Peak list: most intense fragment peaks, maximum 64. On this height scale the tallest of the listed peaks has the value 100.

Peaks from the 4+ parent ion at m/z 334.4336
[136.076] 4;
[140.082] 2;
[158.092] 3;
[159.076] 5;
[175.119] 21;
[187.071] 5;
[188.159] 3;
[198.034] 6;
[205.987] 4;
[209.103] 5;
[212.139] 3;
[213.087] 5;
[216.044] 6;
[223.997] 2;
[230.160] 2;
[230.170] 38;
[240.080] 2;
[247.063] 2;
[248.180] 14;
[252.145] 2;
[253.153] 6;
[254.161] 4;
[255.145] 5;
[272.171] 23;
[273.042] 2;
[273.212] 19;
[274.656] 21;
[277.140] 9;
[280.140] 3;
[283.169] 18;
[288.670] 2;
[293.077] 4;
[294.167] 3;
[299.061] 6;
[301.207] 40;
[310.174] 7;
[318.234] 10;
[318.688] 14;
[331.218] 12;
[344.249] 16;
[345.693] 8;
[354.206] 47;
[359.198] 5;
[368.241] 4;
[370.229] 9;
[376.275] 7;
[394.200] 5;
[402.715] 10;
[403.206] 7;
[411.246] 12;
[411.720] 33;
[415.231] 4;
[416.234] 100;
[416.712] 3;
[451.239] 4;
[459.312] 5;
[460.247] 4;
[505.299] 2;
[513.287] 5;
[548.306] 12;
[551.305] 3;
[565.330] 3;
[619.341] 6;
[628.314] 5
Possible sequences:
1. (+229.16)-ADPDAAHRPR | confident
Precursor error: -0.1 ppm; Intensity explained: 75%; Cleavages seen: 8 of 9; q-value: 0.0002; From protein: RNA demethylase ALKBH5 (ALKBH5, Q6P6C2); Protein positions: 329-338; Order not shown by the fragments: H7-R8
Labelled peaks: [(416.23, "b2+"), (354.21, "y6++"), (301.21, "b1+"), (230.17, "tag ion"), (411.72, "y7++"), (272.17, "y2+"), (274.66, "y4-NH3++"), (175.12, "y1+"), (273.21, "a1+"), (283.17, "y4++"), (318.69, "y5++"), (411.25, "y3-NH3+"), (548.31, "y4-NH3+"), (402.72, "y7-H2O++"), (345.69, "y6-NH3++"), (310.17, "y5-NH3++"), (403.21, "y7-NH3++"), (619.34, "y5-NH3+"), (159.08, "DA-CO internal"), (255.15, "y2-NH3+"), (187.07, "DA internal"), (628.31, "b4+"), (209.10, "AH internal"), (513.29, "b3+"), (213.09, "DP internal"), (460.25, "y8++"), (254.16, "y2-H2O+"), (451.24, "y8-H2O++"), (294.17, "HR internal"), (158.09, "y1-NH3+"), (565.33, "y4+"), (280.14, "AAH internal")]

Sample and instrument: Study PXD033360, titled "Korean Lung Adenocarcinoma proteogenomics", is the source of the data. In terms of species, the sample is from Homo sapiens. Proteolysis: trypsin. Setup: Q Exactive, HCD.